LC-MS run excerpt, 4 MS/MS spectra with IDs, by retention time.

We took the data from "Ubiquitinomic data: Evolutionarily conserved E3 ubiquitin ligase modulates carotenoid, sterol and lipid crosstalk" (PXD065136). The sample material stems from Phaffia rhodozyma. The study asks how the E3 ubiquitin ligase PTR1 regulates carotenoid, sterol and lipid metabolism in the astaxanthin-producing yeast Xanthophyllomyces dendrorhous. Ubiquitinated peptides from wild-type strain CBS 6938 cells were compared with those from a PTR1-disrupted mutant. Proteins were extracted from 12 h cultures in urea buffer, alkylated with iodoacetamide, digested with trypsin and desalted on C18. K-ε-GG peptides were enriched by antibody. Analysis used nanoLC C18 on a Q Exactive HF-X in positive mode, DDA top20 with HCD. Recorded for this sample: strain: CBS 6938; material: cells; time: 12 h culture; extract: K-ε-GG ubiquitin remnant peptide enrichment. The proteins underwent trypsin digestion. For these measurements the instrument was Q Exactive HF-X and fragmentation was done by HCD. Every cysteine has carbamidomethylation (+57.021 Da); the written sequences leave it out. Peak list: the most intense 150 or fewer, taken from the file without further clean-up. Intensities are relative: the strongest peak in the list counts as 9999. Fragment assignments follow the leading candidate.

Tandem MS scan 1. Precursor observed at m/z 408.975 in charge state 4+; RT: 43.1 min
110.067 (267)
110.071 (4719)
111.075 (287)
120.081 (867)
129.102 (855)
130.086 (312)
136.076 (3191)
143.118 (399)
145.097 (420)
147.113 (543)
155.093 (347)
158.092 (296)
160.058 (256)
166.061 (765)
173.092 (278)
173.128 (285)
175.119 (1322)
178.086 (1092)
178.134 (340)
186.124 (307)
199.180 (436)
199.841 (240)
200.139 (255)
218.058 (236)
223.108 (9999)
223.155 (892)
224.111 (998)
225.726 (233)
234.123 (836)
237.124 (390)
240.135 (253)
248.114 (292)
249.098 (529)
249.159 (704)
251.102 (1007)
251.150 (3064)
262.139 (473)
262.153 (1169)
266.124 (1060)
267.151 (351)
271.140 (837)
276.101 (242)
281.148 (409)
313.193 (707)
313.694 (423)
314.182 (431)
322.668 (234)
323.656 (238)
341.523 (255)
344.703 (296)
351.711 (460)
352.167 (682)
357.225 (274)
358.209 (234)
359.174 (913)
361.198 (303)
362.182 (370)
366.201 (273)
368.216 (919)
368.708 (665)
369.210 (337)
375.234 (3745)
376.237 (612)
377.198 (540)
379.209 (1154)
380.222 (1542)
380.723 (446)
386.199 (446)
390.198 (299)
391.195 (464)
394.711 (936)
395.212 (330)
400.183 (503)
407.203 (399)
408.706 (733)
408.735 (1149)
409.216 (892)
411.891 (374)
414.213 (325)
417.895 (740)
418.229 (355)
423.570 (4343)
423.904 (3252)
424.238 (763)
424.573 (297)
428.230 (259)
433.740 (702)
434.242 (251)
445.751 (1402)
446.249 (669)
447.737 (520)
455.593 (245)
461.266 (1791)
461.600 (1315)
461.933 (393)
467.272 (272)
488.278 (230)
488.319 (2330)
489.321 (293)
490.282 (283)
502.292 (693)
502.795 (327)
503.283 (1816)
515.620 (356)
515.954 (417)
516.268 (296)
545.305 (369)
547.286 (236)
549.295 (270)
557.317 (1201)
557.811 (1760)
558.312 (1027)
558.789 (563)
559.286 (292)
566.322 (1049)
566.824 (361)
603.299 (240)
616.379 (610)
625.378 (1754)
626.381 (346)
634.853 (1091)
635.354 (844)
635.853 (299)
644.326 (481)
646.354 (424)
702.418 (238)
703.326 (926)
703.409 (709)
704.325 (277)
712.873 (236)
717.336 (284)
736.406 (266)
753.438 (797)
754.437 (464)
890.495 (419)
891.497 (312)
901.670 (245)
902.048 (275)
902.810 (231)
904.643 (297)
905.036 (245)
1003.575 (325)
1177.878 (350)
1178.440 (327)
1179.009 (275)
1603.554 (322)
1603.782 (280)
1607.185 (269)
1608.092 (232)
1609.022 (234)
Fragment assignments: 175.119 y1 +R; 262.153 y2 +S; 375.234 y3 +L; 488.319 y4 +I; 625.378 y5 +H; 313.193 y5²⁺; 753.438 y6 +Q; 890.495 y7 +H; 445.751 y7²⁺; 1003.575 y8 +L; 502.292 y8²⁺; 566.322 y9²⁺ +Q; 634.853 y10²⁺ +H; 423.570 y10³⁺; 461.266 y11³⁺ +L; 515.620 y12³⁺ +Y; 251.102 b2 +SY; 158.092 y1-NH3; 357.225 y3-H2O; 358.209 y3-NH3; 736.406 y6-NH3; 368.216 y6-H2O²⁺; 368.708 y6-NH3²⁺; 557.317 y9-H2O²⁺; 557.811 y9-NH3²⁺; 223.108 a2; 223.155 internal LH-CO; 251.150 internal LH; 266.124 internal HQ; 379.209 internal LHQ; 414.213 internal YLH; 516.268 internal HQLH; 110.071 imm H; 136.076 imm Y; 111.075 imm H 13C; 224.111 a2 13C; 313.694 y5²⁺ 13C; 369.210 y6-NH3²⁺ 13C; 376.237 y3 13C; 423.904 y10³⁺ 13C; 424.238 y10³⁺ 13C2; 424.573 y10³⁺ 13C3; 446.249 y7²⁺ 13C; 461.600 y11³⁺ 13C; 461.933 y11³⁺ 13C2; 489.321 y4 13C; 502.795 y8²⁺ 13C; 515.954 y12³⁺ 13C; 558.312 y9-NH3²⁺ 13C; 566.824 y9²⁺ 13C; 626.381 y5 13C; 635.354 y10²⁺ 13C; 635.853 y10²⁺ 13C2; 754.437 y6 13C; 891.497 y7 13C
Peptide candidates:
1) SYLHQLHQHILSR as its M+1 isotope (very strong)
Calculated mass: 1630.8692 Da

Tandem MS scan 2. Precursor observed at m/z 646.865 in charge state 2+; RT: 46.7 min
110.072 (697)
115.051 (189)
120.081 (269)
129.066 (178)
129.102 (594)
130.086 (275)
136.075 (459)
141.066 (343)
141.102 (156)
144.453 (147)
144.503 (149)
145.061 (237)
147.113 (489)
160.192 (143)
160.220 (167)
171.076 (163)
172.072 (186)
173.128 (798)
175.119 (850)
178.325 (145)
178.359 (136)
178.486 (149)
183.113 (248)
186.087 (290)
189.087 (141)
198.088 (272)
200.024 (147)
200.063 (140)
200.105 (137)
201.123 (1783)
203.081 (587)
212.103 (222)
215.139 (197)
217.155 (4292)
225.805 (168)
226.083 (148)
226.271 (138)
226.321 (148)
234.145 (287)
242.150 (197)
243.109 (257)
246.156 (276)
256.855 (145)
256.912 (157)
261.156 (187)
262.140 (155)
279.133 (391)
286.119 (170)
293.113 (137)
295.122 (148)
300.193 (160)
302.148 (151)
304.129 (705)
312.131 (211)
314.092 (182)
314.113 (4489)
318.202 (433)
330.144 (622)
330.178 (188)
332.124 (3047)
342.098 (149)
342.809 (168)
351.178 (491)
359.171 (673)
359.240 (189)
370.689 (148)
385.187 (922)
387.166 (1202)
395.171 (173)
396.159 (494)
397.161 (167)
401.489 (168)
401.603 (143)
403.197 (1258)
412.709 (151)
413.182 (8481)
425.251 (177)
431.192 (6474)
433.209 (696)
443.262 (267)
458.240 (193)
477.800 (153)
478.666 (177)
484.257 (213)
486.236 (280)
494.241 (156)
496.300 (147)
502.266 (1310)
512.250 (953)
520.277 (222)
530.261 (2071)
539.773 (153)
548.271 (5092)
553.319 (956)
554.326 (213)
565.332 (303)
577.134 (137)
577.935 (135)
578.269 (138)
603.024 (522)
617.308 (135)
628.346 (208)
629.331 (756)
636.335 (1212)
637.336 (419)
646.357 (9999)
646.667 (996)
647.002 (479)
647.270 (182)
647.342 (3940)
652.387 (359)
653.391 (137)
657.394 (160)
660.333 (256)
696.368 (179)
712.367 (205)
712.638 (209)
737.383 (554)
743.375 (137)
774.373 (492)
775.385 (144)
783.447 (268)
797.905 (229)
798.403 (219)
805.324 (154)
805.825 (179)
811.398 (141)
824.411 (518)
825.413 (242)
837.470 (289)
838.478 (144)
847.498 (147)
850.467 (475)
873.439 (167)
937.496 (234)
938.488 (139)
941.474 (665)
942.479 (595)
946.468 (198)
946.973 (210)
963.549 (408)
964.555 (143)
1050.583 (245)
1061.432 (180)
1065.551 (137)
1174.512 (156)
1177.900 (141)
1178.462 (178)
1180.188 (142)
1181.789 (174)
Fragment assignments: 147.113 y1 +K; 234.145 y2 +S; 636.335 y6; 737.383 y7 +T; 850.467 y8 +L; 963.549 y9 +I; 1050.583 y10 +S; 330.178 b2 +K[GG]S; 443.262 b3 +I; 657.394 b5 +LT; 129.102 y1-H2O; 130.086 y1-NH3; 425.251 b3-H2O; 120.081 imm F; 637.336 y6 13C; 964.555 y9 13C
Peptide candidates:
1) K[GG]SILTPGTFSK (strong)
Calculated mass: 1291.7136 Da

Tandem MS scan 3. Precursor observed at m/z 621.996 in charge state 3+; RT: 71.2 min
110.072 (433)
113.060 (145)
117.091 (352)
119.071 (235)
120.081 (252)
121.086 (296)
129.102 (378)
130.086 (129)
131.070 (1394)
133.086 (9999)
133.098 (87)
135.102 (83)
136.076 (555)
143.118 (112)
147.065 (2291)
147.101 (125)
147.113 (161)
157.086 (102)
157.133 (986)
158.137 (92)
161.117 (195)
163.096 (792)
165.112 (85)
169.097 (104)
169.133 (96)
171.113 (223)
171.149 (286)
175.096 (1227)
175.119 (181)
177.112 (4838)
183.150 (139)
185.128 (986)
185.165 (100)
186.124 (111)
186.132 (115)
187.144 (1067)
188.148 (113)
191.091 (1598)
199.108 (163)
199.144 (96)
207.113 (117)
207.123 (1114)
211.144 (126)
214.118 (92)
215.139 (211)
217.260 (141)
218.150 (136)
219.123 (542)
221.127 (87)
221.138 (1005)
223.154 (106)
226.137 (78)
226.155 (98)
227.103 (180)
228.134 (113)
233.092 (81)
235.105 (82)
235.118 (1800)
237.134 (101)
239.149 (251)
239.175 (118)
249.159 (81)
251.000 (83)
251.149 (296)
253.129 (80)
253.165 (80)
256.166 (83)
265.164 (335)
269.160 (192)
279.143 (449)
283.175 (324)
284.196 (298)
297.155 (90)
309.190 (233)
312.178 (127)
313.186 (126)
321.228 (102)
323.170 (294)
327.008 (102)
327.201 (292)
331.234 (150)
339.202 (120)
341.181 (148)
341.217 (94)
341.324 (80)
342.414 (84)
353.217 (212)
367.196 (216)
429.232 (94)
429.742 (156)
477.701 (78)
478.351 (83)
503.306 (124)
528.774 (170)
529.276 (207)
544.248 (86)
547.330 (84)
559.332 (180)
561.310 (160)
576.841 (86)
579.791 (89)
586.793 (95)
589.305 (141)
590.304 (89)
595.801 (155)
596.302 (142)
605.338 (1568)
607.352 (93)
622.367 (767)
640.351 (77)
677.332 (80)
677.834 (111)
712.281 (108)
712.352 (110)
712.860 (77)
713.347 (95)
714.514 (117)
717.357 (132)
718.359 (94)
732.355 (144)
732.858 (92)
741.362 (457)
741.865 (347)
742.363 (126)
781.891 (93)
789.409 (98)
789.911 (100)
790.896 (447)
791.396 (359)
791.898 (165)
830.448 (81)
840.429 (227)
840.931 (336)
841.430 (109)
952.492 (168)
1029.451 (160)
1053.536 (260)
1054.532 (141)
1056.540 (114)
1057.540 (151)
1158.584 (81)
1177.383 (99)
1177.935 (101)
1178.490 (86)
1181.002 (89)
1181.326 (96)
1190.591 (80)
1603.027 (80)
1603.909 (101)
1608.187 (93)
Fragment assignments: 147.113 y1 +K; 218.150 y2 +A; 331.234 y3 +L; 952.492 y8; 1053.536 y9 +T; 1190.591 y10 +H; 595.801 y10²⁺; 677.332 y11²⁺ +Y; 741.362 y13²⁺ +GA; 790.896 y14²⁺ +V; 840.429 y15²⁺ +V; 185.128 b2 +AL; 284.196 b3 +V; 129.102 y1-H2O; 130.086 y1-NH3; 586.793 y10-H2O²⁺; 732.355 y13-H2O²⁺; 781.891 y14-H2O²⁺; 157.133 a2; 110.072 imm H; 120.081 imm F; 136.076 imm Y; 158.137 a2 13C; 186.132 b2 13C; 596.302 y10²⁺ 13C; 677.834 y11²⁺ 13C; 732.858 y13-H2O²⁺ 13C; 741.865 y13²⁺ 13C; 742.363 y13²⁺ 13C2; 791.396 y14²⁺ 13C; 791.898 y14²⁺ 13C2; 840.931 y15²⁺ 13C; 841.430 y15²⁺ 13C2; 1054.532 y9 13C
Peptide candidates:
1) ALVVGAYHTSFSHYLAK (strong)
Calculated mass: 1862.9679 Da

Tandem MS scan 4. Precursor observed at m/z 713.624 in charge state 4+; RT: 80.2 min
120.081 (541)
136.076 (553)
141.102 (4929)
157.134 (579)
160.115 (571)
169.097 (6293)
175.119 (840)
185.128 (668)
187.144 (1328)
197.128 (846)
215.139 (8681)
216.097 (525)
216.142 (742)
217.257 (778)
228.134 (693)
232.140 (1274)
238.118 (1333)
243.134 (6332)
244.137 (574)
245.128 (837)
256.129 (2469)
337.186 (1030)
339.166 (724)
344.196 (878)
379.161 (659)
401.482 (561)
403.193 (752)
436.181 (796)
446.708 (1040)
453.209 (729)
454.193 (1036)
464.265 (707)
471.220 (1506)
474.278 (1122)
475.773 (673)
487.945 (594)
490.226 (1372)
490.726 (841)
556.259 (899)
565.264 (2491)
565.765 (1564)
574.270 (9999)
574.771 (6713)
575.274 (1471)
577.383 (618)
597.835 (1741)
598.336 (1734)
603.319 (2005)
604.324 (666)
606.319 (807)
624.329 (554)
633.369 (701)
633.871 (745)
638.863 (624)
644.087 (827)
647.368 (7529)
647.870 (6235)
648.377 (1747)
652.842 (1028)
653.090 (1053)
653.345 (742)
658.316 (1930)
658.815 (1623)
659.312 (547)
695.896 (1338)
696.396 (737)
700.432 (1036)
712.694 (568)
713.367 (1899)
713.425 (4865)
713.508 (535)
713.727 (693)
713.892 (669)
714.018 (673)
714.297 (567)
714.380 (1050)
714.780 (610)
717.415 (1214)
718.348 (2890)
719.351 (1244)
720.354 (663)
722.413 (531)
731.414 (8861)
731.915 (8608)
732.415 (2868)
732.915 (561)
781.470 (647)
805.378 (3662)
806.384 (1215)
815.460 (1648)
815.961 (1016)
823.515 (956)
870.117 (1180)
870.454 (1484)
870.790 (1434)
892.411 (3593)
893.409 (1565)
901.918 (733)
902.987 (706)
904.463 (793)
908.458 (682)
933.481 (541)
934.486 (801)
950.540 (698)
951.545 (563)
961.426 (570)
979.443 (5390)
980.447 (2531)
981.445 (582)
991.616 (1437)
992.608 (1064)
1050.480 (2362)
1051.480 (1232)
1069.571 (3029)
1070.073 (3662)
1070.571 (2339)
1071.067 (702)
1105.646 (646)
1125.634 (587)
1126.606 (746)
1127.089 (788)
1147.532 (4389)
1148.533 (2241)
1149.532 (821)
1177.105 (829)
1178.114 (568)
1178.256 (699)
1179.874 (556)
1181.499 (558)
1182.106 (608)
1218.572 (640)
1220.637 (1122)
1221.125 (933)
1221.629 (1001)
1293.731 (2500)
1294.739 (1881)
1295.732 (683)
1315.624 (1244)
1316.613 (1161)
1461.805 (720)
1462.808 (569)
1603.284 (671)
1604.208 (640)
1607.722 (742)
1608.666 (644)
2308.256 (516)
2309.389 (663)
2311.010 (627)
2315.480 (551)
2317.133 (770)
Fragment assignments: 175.119 y1 +R; 232.140 y2 +G; 474.278 y3 +K[GG]; 603.319 y4 +E; 718.348 y5 +D; 805.378 y6 +S; 403.193 y6²⁺; 892.411 y7 +S; 446.708 y7²⁺; 979.443 y8 +S; 490.226 y8²⁺; 1050.480 y9 +A; 1147.532 y10 +P; 574.270 y10²⁺; 1218.572 y11 +A; 1315.624 y12 +P; 658.316 y12²⁺; 1069.571 y19²⁺; 1220.637 y22²⁺ +STN; 870.117 y24³⁺ +PA; 652.842 y24⁴⁺; 243.134 b2 +LE; 961.426 y8-H2O; 565.264 y10-H2O²⁺; 215.139 a2; 141.102 internal PA-CO; 169.097 internal PA; 197.128 internal VP; 216.097 internal TN; 238.118 internal PAS-H2O; 245.128 internal PF; 256.129 internal PAS; 337.186 internal PAPA; 344.196 internal PFV; 471.220 internal PASTN; 577.383 internal PLLRP; 120.081 imm F; 216.142 a2 13C; 244.137 b2 13C; 490.726 y8²⁺ 13C; 565.765 y10-H2O²⁺ 13C; 574.771 y10²⁺ 13C; 575.274 y10²⁺ 13C2; 604.324 y4 13C; 653.090 y24⁴⁺ 13C; 653.345 y24⁴⁺ 13C2; 658.815 y12²⁺ 13C; 659.312 y12²⁺ 13C2; 719.351 y5 13C; 720.354 y5 13C2; 806.384 y6 13C; 870.454 y24³⁺ 13C; 870.790 y24³⁺ 13C2; 893.409 y7 13C; 980.447 y8 13C; 981.445 y8 13C2; 1051.480 y9 13C; 1070.073 y19²⁺ 13C; 1070.571 y19²⁺ 13C2; 1071.067 y19²⁺ 13C3; 1148.533 y10 13C; 1149.532 y10 13C2
Peptide candidates:
1) LEPASTNPLLRPFVPAPASSSDEK[GG]GR as its M+1 isotope (very strong)
Calculated mass: 2849.4672 Da